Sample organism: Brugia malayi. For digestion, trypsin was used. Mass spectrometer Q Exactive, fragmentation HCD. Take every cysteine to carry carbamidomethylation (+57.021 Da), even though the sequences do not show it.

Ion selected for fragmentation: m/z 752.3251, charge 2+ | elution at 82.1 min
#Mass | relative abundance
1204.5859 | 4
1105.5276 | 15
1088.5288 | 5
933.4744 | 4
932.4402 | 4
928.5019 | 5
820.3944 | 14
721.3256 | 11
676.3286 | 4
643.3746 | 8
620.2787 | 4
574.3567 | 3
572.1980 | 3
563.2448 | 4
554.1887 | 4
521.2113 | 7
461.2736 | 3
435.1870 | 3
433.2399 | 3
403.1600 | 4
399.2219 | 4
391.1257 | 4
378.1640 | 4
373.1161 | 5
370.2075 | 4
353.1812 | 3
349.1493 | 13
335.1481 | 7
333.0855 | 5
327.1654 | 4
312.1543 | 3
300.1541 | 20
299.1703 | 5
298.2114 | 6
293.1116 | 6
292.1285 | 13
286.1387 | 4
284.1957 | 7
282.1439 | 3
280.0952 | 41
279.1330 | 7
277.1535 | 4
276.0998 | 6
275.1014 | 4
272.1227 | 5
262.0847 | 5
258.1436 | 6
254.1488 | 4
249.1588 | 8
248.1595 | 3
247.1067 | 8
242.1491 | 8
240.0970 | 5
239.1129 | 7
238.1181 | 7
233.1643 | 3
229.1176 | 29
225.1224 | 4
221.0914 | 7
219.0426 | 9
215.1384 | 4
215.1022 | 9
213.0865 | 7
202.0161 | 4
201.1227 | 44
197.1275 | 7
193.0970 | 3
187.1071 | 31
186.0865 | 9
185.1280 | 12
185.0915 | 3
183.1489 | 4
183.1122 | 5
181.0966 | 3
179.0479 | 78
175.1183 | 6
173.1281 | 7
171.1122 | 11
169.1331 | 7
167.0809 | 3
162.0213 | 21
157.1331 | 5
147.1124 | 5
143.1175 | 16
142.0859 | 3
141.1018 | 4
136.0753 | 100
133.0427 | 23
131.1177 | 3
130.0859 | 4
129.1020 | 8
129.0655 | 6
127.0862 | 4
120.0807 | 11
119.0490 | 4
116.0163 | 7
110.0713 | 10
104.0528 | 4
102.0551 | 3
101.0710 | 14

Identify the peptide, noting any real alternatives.
DVYGQLQQYETC
Confidence in the match: firm, 99%

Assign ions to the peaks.
101.0710 imm. Q, 102.0551 imm. E, 133.0427 imm. C(cam), 136.0753 imm. Y, 179.0479 y1, 187.1071 a2, 215.1022 b2, 262.0847 y2-H2O, 280.0952 y2, 299.1703 int GQL, 349.1493 int YGQ, 370.2075 int QLQ, 378.1640 b3, 391.1257 y3-H2O, 435.1870 b4, 554.1887 y4-H2O, 563.2448 b5, 572.1980 y4, 676.3286 b6, 932.4402 b8

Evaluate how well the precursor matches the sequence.
The expected m/z is 752.3247, making the error +0.6 ppm.

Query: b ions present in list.
b2, b3, b4, b5, b6 and b8.

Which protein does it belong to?
Bm10178 (bma-col-74, A0A0J9Y781), residues 168 to 179; it is shared, with other genes numbering 2.

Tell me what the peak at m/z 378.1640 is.
The peak at m/z 378.1640 comes from b3, that is, the first 3 residues (DVY), charge 1+.